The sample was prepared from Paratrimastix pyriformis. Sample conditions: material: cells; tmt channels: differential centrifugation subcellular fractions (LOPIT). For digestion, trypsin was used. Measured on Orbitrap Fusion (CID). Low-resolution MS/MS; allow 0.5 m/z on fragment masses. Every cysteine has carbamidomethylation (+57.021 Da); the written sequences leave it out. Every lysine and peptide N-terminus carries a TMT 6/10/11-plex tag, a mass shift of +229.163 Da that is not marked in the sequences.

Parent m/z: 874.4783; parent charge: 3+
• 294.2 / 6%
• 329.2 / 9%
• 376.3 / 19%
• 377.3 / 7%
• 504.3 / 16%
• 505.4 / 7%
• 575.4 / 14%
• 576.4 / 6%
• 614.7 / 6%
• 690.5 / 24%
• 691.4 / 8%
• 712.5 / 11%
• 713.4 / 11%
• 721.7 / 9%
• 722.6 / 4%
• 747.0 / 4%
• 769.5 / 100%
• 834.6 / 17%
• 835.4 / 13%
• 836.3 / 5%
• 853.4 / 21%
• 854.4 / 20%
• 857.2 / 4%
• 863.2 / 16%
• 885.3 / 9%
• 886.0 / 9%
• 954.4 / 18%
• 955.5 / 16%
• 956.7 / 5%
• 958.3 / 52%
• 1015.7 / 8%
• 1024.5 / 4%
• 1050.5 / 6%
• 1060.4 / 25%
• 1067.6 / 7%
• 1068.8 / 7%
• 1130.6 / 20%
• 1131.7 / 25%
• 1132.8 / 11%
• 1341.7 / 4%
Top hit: VPMTEDLDPLTLLTYDAQK
Reliability: 0.99
Not ruled out: none close
Mods: only the fixed ones
Elemental formula: C112[13C]8H195N23[15N]2O37S
Calculated mass: 2620.4076 Da
Intensity explained: 41%
Bonds covered: 11 of 18
Species: Paratrimastix pyriformis
Residues the ladder does not order: P2-L7, P9-T11
Annotation: 376.3 = y1, 504.3 = y2, 575.4 = y3, 690.5 = y4, 853.4 = y5, 954.4 = y6, 1067.6 = y7, 329.2 = b1, 1015.7 = b7, 1130.6 = b8, 721.7 = b11++, 834.6 = b13++, 835.4 = y5-H2O, 712.5 = b11-H2O++, 377.3 = y1 iso1, 505.4 = y2 iso1, 576.4 = y3 iso1, 691.4 = y4 iso1, 836.3 = y5-H2O iso1